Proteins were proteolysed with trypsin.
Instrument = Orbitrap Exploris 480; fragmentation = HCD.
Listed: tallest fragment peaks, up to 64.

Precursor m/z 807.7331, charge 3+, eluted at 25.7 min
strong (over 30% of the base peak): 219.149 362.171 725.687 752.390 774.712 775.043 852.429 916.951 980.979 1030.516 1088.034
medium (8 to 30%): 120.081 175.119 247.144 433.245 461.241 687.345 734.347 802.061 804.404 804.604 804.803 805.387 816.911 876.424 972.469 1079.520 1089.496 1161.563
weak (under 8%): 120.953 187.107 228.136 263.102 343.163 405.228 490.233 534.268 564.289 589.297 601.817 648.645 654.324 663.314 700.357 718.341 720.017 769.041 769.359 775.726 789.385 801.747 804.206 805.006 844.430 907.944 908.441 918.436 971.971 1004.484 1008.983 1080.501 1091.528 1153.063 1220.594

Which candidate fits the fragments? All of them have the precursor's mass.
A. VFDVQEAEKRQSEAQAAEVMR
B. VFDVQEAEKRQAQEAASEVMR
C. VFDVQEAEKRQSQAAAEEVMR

C fits best. Matched b and y fragment ions: 23 for A, 21 for B and 25 for C.

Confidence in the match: confident
Peaks accounted for: [(175.119, "y(1)"), (405.228, "y(3)"), (534.268, "y(4)"), (663.314, "y(5)"), (734.347, "y(6)"), (805.387, "y(7)"), (876.424, "y(8)"), (1004.484, "y(9)"), (752.390, "y(13)^2+"), (816.911, "y(14)^2+"), (852.429, "y(15)^2+"), (916.951, "y(16)^2+"), (980.979, "y(17)^2+"), (1030.516, "y(18)^2+"), (687.345, "y(18)^3+"), (1088.034, "y(19)^2+"), (725.687, "y(19)^3+"), (1161.563, "y(20)^2+"), (774.712, "y(20)^3+"), (247.144, "b(2)"), (362.171, "b(3)"), (461.241, "b(4)"), (589.297, "b(5)"), (718.341, "b(6)"), (789.385, "b(7)"), (601.817, "b(10)^2+"), (844.430, "b(15)^2+"), (1008.983, "b(18)^2+"), (907.944, "y(16)-H2O^2+"), (908.441, "y(16)-NH3^2+"), (971.971, "y(17)-H2O^2+"), (972.469, "y(17)-NH3^2+"), (1079.520, "y(19)-NH3^2+"), (700.357, "b(12)-H2O^2+"), (219.149, "a(2)"), (433.245, "a(4)"), (802.061, "p-NH3^3+"), (228.136, "internal-VQ"), (263.102, "internal-FD"), (343.163, "internal-DVQ"), (490.233, "internal-FDVQ"), (120.081, "Imm-F"), (775.043, "y(20)^3+ M+1")]